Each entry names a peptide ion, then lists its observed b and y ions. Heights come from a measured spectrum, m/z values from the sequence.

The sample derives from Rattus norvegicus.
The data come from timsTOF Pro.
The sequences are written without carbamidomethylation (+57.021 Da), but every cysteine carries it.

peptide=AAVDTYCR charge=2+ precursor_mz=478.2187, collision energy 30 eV
<pre>
peak 458.225 / 14 b5
peak 498.213 / 39 y3
peak 599.261 / 77 y4
peak 714.288 / 94 y5
peak 813.356 / 100 y6
peak 884.393 / 3 y7
</pre>

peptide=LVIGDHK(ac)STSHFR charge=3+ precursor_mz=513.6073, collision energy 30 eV
<pre>
peak 322.187 / 8 y2
peak 452.735 / 57 y7²⁺
peak 459.246 / 18 y3
peak 497.272 / 16 b9²⁺
peak 521.265 / 46 y8²⁺
peak 546.278 / 50 y4
peak 578.778 / 24 y9²⁺
peak 607.289 / 80 y10²⁺
peak 647.326 / 20 y5
peak 663.831 / 100 y11²⁺
peak 713.365 / 46 y12²⁺
peak 734.358 / 36 y6
peak 904.464 / 24 y7
peak 1041.522 / 13 y8
peak 1213.571 / 16 y10
</pre>

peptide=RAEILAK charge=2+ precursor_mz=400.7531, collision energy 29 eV
<pre>
peak 218.150 / 10 y2
peak 331.234 / 7 y3
peak 357.188 / 87 b3
peak 444.318 / 5 y4
peak 470.272 / 87 b4
peak 573.361 / 4 y5
peak 583.356 / 100 b5
peak 644.398 / 1 y6
peak 654.393 / 35 b6
</pre>

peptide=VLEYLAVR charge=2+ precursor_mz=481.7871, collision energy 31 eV
<pre>
peak 345.224 / 100 y3
peak 458.309 / 51 y4
peak 621.372 / 75 y5
peak 750.414 / 64 y6
peak 863.499 / 59 y7
</pre>

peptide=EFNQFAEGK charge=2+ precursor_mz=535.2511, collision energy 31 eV
<pre>
peak 204.134 / 79 y2
peak 333.177 / 50 y3
peak 404.214 / 73 y4
peak 551.282 / 59 y5
peak 679.341 / 52 y6
peak 793.384 / 100 y7
peak 940.452 / 22 y8
</pre>

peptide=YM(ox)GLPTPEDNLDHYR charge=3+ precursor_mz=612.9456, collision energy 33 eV
<pre>
peak 311.106 / 51 b2
peak 338.182 / 47 y2
peak 368.127 / 31 b3
peak 466.715 / 53 y7²⁺
peak 475.241 / 77 y3
peak 481.212 / 29 b4
peak 579.762 / 100 y9²⁺
peak 590.268 / 53 y4
peak 678.813 / 75 y11²⁺
peak 679.312 / 50 b6
peak 703.352 / 6 y5
peak 735.355 / 68 y12²⁺
peak 763.865 / 50 y13²⁺
peak 817.395 / 16 y6
peak 837.383 / 43 y14²⁺
peak 932.422 / 26 y7
peak 1061.465 / 29 y8
peak 1158.517 / 42 y9
peak 1259.565 / 36 y10
</pre>

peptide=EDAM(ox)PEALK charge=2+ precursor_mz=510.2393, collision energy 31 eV
<pre>
peak 245.077 / 55 b2
peak 260.197 / 39 y2
peak 331.234 / 68 y3
peak 460.277 / 16 y4
peak 557.329 / 100 y5
peak 775.402 / 50 y7
peak 890.429 / 21 y8
</pre>